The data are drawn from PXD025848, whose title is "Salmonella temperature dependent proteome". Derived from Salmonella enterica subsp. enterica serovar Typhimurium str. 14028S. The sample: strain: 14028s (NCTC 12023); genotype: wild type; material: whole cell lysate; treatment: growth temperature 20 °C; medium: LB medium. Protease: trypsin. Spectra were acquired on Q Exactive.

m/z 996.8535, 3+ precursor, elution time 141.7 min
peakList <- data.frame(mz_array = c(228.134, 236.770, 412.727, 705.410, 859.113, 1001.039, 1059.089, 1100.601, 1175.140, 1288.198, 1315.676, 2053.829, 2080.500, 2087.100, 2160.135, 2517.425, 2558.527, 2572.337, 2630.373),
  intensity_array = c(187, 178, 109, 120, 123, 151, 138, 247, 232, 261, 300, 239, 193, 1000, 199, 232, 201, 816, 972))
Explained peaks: y12++ at 705.41; y19 at 2087.10; y20++ at 1100.60; y24 at 2630.37; y24++ at 1315.68; b2 at 228.13
Call: LNMGPEFLSAFTVGDQLLWGAAEPLRR
Estimated confidence: possible